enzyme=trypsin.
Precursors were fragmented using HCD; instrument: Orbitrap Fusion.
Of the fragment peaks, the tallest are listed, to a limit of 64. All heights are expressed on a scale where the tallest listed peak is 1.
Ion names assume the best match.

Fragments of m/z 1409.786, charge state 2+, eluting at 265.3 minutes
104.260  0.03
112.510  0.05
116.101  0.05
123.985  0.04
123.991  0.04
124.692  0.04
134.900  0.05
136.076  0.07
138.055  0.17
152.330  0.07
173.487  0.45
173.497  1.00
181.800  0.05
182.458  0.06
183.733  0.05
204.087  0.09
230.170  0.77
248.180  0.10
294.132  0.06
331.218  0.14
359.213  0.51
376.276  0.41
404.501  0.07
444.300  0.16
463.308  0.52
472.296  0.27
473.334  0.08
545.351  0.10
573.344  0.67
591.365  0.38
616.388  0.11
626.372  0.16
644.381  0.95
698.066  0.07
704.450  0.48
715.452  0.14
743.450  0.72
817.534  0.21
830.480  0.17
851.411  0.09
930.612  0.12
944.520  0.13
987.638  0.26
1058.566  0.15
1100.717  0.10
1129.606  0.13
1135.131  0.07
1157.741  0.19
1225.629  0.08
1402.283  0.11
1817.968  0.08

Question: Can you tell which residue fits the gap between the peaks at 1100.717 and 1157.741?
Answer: The residue matching the gap of 57.024 is glycine (G), residue mass 57.021.

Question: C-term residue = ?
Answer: Lysine (K)

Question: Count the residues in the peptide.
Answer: Residues: 23.

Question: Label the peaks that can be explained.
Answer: 376.276 -> y1 +K(+229.16) | 463.308 -> y2 +S | 591.365 -> y3 +Q | 704.450 -> y4 +L | 817.534 -> y5 +L | 930.612 -> y6 +L | 987.638 -> y7 +G | 1100.717 -> y8 +L | 1157.741 -> y9 +G | 359.213 -> b1 +(+229.16)-E | 472.296 -> b2 +L | 573.344 -> b3 +T | 644.381 -> b4 +A | 743.450 -> b5 +V | 830.480 -> b6 +S | 944.520 -> b7 +N | 1058.566 -> b8 +N | 1129.606 -> b9 +A | 626.372 -> b4-H2O | 331.218 -> a1 | 444.300 -> a2 | 545.351 -> a3 | 616.388 -> a4 | 715.452 -> a5 | 230.170 -> intact tag

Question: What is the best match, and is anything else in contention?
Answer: (+229.16)-ELTAVSNNAGVDNFGLGLLLQSK(+229.16), almost certain

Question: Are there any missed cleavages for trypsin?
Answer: No missed sites.

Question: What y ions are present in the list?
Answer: y1, y2, y3, y4, y5, y6, y7, y8 and y9.

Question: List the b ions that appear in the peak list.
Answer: b1, b2, b3, b4, b5, b6, b7, b8 and b9.

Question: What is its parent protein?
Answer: Succinyl-CoA:3-ketoacid coenzyme A transferase 1, mitochondrial (OXCT1, Q29551), residues 84 to 106; it is shared, with other genes numbering 14.